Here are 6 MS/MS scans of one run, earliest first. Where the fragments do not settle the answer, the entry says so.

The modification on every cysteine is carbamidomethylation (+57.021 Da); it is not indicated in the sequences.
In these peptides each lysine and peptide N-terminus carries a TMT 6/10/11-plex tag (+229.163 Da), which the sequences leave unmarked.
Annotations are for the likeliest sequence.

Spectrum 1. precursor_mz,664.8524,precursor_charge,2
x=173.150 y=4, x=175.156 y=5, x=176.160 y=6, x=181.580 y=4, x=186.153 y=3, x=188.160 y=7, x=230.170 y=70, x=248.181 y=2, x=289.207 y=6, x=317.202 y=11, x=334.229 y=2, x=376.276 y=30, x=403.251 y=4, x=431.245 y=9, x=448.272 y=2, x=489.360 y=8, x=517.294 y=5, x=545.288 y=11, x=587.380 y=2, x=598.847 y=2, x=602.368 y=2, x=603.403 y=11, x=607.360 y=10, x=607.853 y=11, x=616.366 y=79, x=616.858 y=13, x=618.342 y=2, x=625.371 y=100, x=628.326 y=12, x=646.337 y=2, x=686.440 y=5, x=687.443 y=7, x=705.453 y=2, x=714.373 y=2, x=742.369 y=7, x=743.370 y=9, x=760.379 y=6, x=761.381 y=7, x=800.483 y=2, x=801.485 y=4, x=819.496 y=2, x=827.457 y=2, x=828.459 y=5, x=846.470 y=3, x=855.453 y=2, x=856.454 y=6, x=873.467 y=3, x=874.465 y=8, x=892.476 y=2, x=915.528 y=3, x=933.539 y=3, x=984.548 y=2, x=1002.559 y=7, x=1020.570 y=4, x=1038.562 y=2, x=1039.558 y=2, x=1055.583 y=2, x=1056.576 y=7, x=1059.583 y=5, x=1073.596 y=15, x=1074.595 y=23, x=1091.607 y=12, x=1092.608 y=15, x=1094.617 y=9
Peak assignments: 376.276 y1+ +K, 489.360 y2+ +I, 603.403 y3+ +N, 317.202 b1+ +S, 431.245 b2+ +N, 545.288 b3+ +N, 686.440 y4-H3PO4+, 800.483 y5-H3PO4+, 628.326 b4-H3PO4+, 742.369 b5-H3PO4+, 855.453 b6-H3PO4+, 289.207 a1+, 403.251 a2+, 517.294 a3+, 230.170 whole tag
Suggested sequence: SNNT[Phospho]NIK
Est. probability: 99%
Chemical formula: C47[13C]8H96N13[15N]2O20P; Share of listed intensity explained: 31%; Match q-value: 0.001; Residues the ladder does not order: none

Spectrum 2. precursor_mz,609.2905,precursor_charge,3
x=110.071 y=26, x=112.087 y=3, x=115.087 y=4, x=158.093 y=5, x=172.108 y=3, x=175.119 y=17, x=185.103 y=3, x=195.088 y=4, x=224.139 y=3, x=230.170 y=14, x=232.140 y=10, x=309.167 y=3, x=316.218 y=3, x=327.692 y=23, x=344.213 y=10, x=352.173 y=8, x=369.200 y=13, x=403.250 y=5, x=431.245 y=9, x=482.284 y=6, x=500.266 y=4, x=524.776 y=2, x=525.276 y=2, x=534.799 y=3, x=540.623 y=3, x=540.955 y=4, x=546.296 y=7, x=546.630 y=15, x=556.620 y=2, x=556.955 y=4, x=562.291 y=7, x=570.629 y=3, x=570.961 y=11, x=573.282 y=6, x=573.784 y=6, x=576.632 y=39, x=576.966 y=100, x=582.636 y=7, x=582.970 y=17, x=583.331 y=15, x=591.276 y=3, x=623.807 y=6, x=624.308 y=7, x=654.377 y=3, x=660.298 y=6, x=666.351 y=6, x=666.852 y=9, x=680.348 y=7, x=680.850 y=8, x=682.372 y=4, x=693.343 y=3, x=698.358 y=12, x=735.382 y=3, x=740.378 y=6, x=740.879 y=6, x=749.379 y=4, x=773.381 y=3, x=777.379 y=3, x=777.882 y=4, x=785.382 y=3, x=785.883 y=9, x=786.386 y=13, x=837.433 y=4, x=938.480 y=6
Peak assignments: 175.119 y1+ +R, 232.140 y2+ +G, 369.200 y3+ +H, 185.103 y3++, 482.284 y4+ +I, 583.331 y5+ +T, 698.358 y6+ +D, 534.799 y9++ +LTR, 344.213 b1+ +N, 431.245 b2+ +S, 591.276 b3+ +C, 158.093 y1-NH3+, 352.173 y3-NH3+, 680.348 y6-H2O+, 837.433 y7-NH3+, 938.480 y8-NH3+, 660.298 b4-H3PO4+, 773.381 b5-H3PO4+, 573.282 b8-H3PO4++, 623.807 b9-H3PO4++, 316.218 a1+, 403.250 a2+, 576.632 prec-H3PO4+++, 195.088 int(HG), 110.071 imm. H, 112.087 imm. R-NH3, 230.170 whole tag, 573.784 b8-H3PO4++ 13C, 624.308 b9-H3PO4++ 13C
Suggested sequence: NSCS[Phospho]LTRDTIHGR
Est. probability: 98%
Chemical formula: C67[13C]4H122N24[15N]O27PS; Share of listed intensity explained: 46%; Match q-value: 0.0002; Residues the ladder does not order: L5-R7

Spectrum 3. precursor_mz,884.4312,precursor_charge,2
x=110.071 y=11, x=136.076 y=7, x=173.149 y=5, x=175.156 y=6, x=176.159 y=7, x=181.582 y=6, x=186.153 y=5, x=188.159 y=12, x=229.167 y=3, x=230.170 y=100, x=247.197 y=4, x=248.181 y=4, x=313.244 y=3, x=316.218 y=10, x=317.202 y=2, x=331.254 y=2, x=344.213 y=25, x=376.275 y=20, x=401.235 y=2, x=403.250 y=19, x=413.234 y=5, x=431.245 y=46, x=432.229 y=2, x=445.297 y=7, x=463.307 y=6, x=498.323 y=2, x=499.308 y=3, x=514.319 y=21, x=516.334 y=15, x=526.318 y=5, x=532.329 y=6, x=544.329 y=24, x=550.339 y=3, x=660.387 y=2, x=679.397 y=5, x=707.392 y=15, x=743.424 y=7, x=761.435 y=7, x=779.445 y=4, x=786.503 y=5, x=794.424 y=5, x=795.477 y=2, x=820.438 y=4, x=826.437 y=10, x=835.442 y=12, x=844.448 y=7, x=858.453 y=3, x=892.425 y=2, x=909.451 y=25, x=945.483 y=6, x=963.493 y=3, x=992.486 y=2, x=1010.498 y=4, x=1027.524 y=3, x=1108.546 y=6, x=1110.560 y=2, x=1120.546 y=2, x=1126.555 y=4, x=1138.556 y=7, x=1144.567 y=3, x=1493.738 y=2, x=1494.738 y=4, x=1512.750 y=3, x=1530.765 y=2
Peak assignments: 376.275 y1+ +K, 463.307 y2+ +S, 344.213 b1+ +N, 431.245 b2+ +S, 544.329 b3+ +I, 707.392 b4+ +Y, 794.424 b5+ +S, 909.451 b6+ +D, 1010.498 b7+ +T, 1138.556 b8+ +Q, 445.297 y2-H2O+, 532.329 y3-H3PO4+, 660.387 y4-H3PO4+, 761.435 y5-H3PO4+, 963.493 y7-H3PO4+, 1126.555 y8-H3PO4+, 413.234 b2-H2O+, 526.318 b3-H2O+, 892.425 b6-NH3+, 992.486 b7-H2O+, 1120.546 b8-H2O+, 316.218 a1+, 403.250 a2+, 516.334 a3+, 679.397 a4+, 1110.560 a8+, 835.442 prec-H3PO4++, 136.076 imm. Y, 230.170 whole tag
Suggested sequence: NSIYSDTQS[Phospho]SK
Est. probability: 85%
Not ruled out: NSIYSDTQSS[Phospho]K, 15%
Too few site-determining ions to place the modification firmly.
Chemical formula: C66[13C]8H121N16[15N]2O29P; Share of listed intensity explained: 69%; Residues the ladder does not order: none

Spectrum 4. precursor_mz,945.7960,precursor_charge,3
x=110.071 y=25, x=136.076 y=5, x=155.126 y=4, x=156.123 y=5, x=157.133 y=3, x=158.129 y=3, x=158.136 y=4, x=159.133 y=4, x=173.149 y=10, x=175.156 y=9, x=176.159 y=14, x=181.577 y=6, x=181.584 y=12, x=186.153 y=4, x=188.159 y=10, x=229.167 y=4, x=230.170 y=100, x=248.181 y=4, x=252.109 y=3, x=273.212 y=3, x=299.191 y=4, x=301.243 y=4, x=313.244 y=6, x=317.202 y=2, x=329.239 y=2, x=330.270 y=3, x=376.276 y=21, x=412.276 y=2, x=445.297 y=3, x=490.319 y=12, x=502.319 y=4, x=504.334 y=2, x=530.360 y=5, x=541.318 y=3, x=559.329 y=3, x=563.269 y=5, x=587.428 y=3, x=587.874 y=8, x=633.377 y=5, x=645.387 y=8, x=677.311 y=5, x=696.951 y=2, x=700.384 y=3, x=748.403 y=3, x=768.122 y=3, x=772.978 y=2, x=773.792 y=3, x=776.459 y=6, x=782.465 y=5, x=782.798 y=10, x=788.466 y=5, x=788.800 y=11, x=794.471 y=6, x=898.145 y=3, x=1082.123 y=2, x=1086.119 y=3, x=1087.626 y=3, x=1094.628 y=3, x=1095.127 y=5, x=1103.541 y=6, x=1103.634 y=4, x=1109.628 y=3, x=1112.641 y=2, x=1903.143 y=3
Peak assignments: 376.276 y1+ +K, 504.334 y2+ +Q, 633.377 y3+ +E, 748.403 y4+ +D, 1103.541 y7+ +PEE, 587.428 b1+ +K, 530.360 b3++ +KD, 587.874 b4++ +D, 645.387 b5++ +D, 230.170 whole tag
Suggested sequence: KKDDDM[Oxidation]S[Phospho]EPEEDEQK
Est. probability: 90%
Chemical formula: C104[13C]16H196N23[15N]4O46PS; Share of listed intensity explained: 37%; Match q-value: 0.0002; Residues the ladder does not order: K2-D3, M6-E8, P9-E11

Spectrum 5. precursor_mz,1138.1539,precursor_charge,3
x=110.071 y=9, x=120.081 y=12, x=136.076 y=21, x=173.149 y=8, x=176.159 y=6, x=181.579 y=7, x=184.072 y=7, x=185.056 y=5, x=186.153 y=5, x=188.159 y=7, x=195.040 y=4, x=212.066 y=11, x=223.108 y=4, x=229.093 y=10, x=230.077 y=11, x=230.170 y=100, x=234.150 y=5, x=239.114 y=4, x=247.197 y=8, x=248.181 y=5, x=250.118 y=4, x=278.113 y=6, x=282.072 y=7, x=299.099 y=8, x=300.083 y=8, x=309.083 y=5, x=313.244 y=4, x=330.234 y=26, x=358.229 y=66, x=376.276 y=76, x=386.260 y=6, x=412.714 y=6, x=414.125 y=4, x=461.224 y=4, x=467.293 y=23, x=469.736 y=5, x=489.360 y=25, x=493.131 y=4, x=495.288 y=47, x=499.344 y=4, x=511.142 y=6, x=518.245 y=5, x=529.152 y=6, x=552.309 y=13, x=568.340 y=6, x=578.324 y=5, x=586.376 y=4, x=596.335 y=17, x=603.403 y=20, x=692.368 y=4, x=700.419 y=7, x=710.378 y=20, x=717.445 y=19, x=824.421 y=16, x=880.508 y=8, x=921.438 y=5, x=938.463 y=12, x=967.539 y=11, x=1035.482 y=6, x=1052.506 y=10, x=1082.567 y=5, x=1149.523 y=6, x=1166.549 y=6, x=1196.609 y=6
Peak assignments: 376.276 y1+ +K, 489.360 y2+ +I, 603.403 y3+ +N, 717.445 y4+ +N, 880.508 y5+ +Y, 967.539 y6+ +S, 1082.567 y7+ +D, 1196.609 y8+ +N, 358.229 b1+ +Q, 495.288 b2+ +H, 596.335 b3+ +T, 710.378 b4+ +N, 824.421 b5+ +N, 412.714 b5++, 938.463 b6+ +N, 469.736 b6++, 1052.506 b7+ +N, 1166.549 b8+ +N, 586.376 y3-NH3+, 700.419 y4-NH3+, 578.324 b3-H2O+, 692.368 b4-H2O+, 921.438 b6-NH3+, 461.224 b6-NH3++, 1035.482 b7-NH3+, 518.245 b7-NH3++, 1149.523 b8-NH3+, 330.234 a1+, 467.293 a2+, 568.340 a3+, 229.093 int(NN), 230.077 int(DN), 239.114 int(HT), 250.118 int(NY-CO), 278.113 int(NY), 110.071 imm. H, 120.081 imm. F, 136.076 imm. Y, 230.170 whole tag
Suggested sequence: QHTNNNNNNS[Phospho]DDDNYFNDSYNNIK
Est. probability: 80%
Not ruled out: QHTNNNNNNSDDDNY[Phospho]FNDSYNNIK, 15%
Too few site-determining ions to place the modification firmly.

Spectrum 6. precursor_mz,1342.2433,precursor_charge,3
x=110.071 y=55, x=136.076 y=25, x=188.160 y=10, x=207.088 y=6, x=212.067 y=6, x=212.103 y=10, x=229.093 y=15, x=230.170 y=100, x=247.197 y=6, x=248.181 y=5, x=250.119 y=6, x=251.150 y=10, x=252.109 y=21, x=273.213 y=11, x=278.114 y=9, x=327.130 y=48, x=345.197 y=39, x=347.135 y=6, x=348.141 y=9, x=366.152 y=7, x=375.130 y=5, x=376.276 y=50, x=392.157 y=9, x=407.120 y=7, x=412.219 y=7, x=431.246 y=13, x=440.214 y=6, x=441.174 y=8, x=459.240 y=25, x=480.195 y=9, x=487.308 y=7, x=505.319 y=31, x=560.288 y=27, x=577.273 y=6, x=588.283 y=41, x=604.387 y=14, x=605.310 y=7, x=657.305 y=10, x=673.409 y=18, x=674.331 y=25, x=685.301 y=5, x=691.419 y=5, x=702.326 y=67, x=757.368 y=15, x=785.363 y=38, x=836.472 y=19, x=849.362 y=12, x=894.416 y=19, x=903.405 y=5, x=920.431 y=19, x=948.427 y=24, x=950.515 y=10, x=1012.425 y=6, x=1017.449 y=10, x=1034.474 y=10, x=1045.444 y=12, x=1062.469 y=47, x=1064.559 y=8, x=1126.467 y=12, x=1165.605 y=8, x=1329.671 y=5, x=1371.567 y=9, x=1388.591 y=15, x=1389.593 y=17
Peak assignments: 376.276 y1+ +K, 505.319 y2+ +E, 604.387 y3+ +V, 345.197 b1+ +D, 459.240 b2+ +N, 588.283 b3+ +E, 702.326 b4+ +N, 849.362 b5+ +M[Oxidation], 1012.425 b6+ +Y, 1126.467 b7+ +N, 487.308 y2-H2O+, 673.409 y4-H3PO4+, 836.472 y5-H3PO4+, 950.515 y6-H3PO4+, 1064.559 y7-H3PO4+, 1165.605 y8-H3PO4+, 685.301 b4-NH3+, 785.363 b5-CH4SO+, 948.427 b6-CH4SO+, 1062.469 b7-CH4SO+, 1388.591 b10-CH4SO+, 431.246 a2+, 560.288 a3+, 674.331 a4+, 212.103 int(NP), 229.093 int(NN), 250.119 int(YN-CO), 251.150 int(IH), 252.109 int(HN), 278.114 int(YN), 327.130 int(PND), 366.152 int(HNN), 392.157 int(NNY), 440.214 int(PNDI), 441.174 int(NYY), 480.195 int(HNNN), 577.273 int(PNDIH), 110.071 imm. H, 136.076 imm. Y, 230.170 whole tag, 1389.593 b10-CH4SO+ 13C
Suggested sequence: DNENM[Oxidation]YNPNDIHNNNYNNYYTNNYS[Phospho]VEK
Est. probability: 99%
Chemical formula: C163[13C]8H245N44[15N]2O63PS; Share of listed intensity explained: 82%; Residues the ladder does not order: P8-S25

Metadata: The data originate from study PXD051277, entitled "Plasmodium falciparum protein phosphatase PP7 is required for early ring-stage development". This one is from Plasmodium falciparum 3D7. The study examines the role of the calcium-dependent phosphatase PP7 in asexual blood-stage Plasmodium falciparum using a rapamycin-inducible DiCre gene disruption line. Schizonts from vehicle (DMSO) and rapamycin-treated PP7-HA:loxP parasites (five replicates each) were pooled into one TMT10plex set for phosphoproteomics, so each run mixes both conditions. Recorded for this sample: strain: 3D7 DiCre PP7-HA:loxP; material: schizonts (saponin-lysed parasite pellet); medium: RPMI 1640 with Albumax II in human erythrocytes; extract: SMOAC phosphopeptide enrichment, basic reversed-phase fractionation; tmt channels: vehicle (DMSO) vs rapamycin-induced PP7 disruption, 5 each; fraction: fraction 4. Enzyme: trypsin. Peptides were fragmented with HCD and the spectra were recorded on Orbitrap Eclipse.